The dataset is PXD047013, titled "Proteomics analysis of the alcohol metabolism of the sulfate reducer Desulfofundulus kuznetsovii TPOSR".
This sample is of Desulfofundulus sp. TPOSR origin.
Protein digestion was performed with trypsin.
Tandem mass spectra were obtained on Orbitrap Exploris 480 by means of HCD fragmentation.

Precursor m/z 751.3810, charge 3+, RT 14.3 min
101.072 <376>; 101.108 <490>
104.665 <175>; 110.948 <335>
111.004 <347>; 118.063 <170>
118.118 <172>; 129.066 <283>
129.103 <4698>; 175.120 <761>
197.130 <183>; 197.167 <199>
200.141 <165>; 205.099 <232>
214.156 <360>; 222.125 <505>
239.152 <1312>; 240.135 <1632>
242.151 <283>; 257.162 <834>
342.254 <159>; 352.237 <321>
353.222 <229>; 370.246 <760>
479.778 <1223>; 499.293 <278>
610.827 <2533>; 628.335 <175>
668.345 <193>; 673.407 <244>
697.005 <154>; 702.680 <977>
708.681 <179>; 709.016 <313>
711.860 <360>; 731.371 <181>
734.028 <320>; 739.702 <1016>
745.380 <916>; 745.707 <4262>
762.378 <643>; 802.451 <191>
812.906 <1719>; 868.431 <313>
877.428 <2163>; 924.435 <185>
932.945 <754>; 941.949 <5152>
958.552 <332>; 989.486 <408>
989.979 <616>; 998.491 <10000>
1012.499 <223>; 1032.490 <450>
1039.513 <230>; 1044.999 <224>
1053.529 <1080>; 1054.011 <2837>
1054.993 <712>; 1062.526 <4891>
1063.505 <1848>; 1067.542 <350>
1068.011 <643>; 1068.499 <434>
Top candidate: KQIEETTSDFDREKLQER (99%)
Monoisotopic mass: 2251.1081 Da; Precursor mass error: +5.8 ppm; Explained intensity: 76%; Backbone bonds with an ion: 13 of 17; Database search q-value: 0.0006; Precursor neutral mass: 2251.121 Da; Order not shown by the fragments: F10-D11, K14-E17
What each peak is:
101.072	Imm-Q
101.108	a1
175.120	y1
214.156	int(QI-CO)
239.152	b2-H2O
240.135	b2-NH3
242.151	int(QI)
257.162	b2
342.254	a3
352.237	b3-H2O
353.222	b3-NH3
370.246	b3
479.778	y7++
499.293	b4
610.827	y9++
628.335	b5
668.345	y10++
673.407	y5
708.681	y17+++
709.016	y17+++ M+1
711.860	y11++
745.380	p-H2O+++
745.707	p-NH3+++
762.378	y12++
802.451	y6
812.906	y13++
868.431	y14-H2O++
877.428	y14++
932.945	y15-H2O++
941.949	y15++
958.552	y7
989.486	y16-H2O++
989.979	y16-NH3++
998.491	y16++
1032.490	b9
1039.513	b17++
1054.011	y17-NH3++
1062.526	y17++